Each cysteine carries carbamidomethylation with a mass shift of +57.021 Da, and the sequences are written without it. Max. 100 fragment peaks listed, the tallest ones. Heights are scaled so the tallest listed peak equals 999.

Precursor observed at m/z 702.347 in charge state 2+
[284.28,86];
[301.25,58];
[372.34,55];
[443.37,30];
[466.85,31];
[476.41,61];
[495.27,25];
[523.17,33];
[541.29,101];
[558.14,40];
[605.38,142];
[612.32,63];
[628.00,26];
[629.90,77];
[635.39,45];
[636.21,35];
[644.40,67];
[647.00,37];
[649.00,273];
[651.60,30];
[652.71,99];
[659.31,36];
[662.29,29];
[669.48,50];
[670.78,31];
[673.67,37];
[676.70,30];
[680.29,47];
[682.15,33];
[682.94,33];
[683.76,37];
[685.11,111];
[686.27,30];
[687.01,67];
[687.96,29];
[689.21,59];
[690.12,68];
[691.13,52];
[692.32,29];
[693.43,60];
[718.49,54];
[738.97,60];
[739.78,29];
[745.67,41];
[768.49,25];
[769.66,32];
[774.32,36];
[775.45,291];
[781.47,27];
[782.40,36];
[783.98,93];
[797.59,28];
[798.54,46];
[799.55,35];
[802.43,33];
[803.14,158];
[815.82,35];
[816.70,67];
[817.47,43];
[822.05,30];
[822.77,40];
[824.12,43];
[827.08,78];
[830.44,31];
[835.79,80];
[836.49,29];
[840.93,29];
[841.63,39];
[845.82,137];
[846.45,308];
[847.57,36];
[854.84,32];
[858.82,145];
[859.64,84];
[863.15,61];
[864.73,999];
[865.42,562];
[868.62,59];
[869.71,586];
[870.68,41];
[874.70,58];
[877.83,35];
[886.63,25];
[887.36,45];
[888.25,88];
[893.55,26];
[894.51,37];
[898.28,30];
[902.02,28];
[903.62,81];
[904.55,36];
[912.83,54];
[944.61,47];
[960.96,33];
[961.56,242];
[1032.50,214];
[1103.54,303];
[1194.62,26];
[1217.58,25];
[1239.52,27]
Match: WNAADAGIEDLTK
Chance of being right: 99%
Mods: none
Cleavages seen: 9 of 12
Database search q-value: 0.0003
Species: Rhizobium leguminosarum
Measured neutral mass: 1402.679 Da
Marked peaks: 301.25 = b2, 476.41 = y4, 541.29 = b5-NH3, 558.14 = b5, 605.38 = y5, 612.32 = b6-NH3, 718.49 = y6, 775.45 = y7, 782.40 = b8-NH3, 846.45 = y8, 847.57 = y8 isotope, 961.56 = y9, 1032.50 = y10, 1103.54 = y11, 1217.58 = y12, 1239.52 = b12-H2O

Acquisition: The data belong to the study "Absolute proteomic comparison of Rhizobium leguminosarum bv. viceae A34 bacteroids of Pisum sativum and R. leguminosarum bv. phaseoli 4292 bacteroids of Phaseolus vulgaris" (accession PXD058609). Sample details: material: root nodule bacteroids. The protease used was trypsin. The mass spectrometer used was LTQ Orbitrap, with CID as the fragmentation method. Fragment m/z values are accurate only to about 0.5.